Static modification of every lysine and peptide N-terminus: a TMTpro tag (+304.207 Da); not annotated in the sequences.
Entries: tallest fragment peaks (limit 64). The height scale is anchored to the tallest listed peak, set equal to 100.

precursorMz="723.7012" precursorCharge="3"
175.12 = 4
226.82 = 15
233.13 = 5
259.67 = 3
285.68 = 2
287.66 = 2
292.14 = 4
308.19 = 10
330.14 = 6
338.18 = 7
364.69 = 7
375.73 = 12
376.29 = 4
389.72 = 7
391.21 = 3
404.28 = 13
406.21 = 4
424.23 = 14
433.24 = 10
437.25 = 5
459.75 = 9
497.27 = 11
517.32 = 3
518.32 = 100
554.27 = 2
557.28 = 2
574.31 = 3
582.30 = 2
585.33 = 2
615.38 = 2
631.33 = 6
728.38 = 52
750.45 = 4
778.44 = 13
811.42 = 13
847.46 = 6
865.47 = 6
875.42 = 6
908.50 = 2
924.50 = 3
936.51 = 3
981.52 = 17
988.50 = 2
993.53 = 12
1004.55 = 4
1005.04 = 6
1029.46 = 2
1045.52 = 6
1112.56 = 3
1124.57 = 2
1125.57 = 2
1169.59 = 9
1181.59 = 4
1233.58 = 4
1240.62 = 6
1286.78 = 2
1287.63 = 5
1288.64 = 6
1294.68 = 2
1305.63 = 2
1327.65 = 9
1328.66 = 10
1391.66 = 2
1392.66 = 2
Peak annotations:
- 175.12: y1
- 338.18: y2
- 437.25: y3
- 574.31: y4
- 287.66: y4++
- 631.33: y5
- 728.38: y6
- 364.69: y6++
- 875.42: y7
- 988.50: y8
- 1045.52: y9
- 1233.58: y11
- 1391.66: y13
- 404.28: b1
- 518.32: b2
- 615.38: b3
- 778.44: b4
- 865.47: b5
- 936.51: b6
- 993.53: b7
- 1124.57: b8
- 1181.59: b9
- 1294.68: b10
- 557.28: y4-NH3
- 811.42: y7-CH4SO
- 924.50: y8-CH4SO
- 981.52: y9-CH4SO
- 1112.56: y10-CH4SO
- 1169.59: y11-CH4SO
- 1240.62: y12-CH4SO
- 1327.65: y13-CH4SO
- 847.46: b5-H2O
- 376.29: a1
- 750.45: a4
- 292.14: internal-PGH
- 391.21: internal-PGHV
- 554.27: internal-PGHVY
- 1125.57: b8 isotope
- 1328.66: y13-CH4SO isotope
- 1392.66: y13 isotope
What it could be:
1. VNPYSAGMGLM[Oxidation]PGHVYR (near certain)
Calculated monoisotopic mass: 2168.0832 Da; Mass error: -0.6 ppm; Explained intensity: 72%; Bond coverage: 16 of 16; Observed mass: 2168.082 Da; Stretches of unproven order: none

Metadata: Proteins were cut into peptides with trypsin. Note that the instrument was Orbitrap Fusion Lumos.